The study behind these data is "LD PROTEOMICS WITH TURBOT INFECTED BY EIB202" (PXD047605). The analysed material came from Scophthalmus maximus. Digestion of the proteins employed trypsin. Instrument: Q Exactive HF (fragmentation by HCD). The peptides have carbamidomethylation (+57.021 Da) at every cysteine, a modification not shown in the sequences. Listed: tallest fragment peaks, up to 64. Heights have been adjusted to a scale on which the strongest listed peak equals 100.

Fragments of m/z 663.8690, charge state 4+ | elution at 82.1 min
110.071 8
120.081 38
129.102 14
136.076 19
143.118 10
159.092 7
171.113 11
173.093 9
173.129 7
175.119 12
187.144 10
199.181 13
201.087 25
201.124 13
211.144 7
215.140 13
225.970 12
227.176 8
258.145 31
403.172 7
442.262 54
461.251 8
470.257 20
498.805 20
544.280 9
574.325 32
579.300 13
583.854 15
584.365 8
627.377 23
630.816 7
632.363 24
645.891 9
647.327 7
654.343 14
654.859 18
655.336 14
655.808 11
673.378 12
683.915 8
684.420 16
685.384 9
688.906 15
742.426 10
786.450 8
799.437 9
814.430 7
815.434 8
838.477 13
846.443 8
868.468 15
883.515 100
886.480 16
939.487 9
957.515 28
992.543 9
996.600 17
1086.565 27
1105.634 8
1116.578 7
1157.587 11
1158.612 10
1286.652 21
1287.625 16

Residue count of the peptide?
It contains 25 residues.

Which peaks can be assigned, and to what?
imm(H) = 110.071 | imm(Y) = 136.076 | internal GL-CO = 143.118 | internal GL = 171.113 | internal AE-CO = 173.093 | internal LS-CO = 173.129 | y1 = 175.119 | internal LL-CO = 199.181 | internal AE = 201.087 | internal LS = 201.124 | internal LP = 211.144 | internal LL = 227.176 | internal LSG = 258.145 | y7++ = 442.262 | b4 = 461.251 | b10-H2O++ = 470.257 | y8++ = 498.805 | b12++ = 579.300 | y10++ = 583.854 | y11++ = 627.377 | y5 = 673.378 | y12++ = 683.915 | b7 = 742.426 | b8 = 799.437 | b9-H2O = 868.468 | y7 = 883.515 | b9 = 886.480 | b10 = 957.515 | y8 = 996.600 | b11 = 1086.565 | b12 = 1157.587 | b13 = 1286.652

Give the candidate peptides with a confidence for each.
[Gln->pyro-Glu]-QLVHLPAGSAEAELSGLLPLVHVYR (0.99)

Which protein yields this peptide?
Putative complement C5 (SMAX5B_015239, A0A2U9BVQ3), residues 1233 to 1257 (shared; other genes: 2).

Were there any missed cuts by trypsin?
The peptide contains none.

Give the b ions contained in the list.
b4, b7, b8, b9, b10, b11, b12 and b13.

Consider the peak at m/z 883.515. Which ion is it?
The ion y7 gives the peak at m/z 883.515; it corresponds to the last 7 residues (PLVHVYR), charge 1+.